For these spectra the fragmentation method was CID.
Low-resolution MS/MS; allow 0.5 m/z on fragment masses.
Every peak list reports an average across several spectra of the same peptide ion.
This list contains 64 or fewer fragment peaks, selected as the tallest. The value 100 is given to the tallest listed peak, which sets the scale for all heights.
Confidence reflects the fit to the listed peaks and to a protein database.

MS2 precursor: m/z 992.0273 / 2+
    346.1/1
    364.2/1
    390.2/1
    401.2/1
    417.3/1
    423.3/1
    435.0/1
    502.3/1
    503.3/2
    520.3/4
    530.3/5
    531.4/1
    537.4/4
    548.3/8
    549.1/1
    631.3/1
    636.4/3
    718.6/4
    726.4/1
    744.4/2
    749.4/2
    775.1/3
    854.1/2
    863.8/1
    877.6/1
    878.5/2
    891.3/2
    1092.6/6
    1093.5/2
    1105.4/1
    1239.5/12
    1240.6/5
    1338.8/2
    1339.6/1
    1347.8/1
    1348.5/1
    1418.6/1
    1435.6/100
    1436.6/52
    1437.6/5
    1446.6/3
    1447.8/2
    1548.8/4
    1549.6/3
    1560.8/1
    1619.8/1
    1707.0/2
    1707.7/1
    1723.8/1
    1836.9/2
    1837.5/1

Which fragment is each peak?
423.3 y3, 537.4 y4, 636.4 y5, 878.5 y7, 1092.6 y9, 1239.5 y10, 1435.6 y12, 718.6 y12++, 1548.8 y13, 775.1 y13++, 854.1 y15++, 548.3 b5, 744.4 b7, 891.3 b8, 1446.6 b13, 1560.8 b14, 530.3 b5-H2O, 531.4 b5-H2O M+1, 1093.5 y9 M+1, 1240.6 y10 M+1, 1436.6 y12 M+1

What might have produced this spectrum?
FESALPVFVDEIVNYLK (99%)

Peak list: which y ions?
y3, y4, y5, y7, y9, y10, y12, y13 and y15.

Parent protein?
Farnesyl pyrophosphate synthase (fps1, O14230), residues 10 to 26.

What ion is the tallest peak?
m/z 1435.6 is due to y12, that is, the last 12 residues (PVFVDEIVNYLK), charge 1+.

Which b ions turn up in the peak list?
b5, b7, b8, b13 and b14.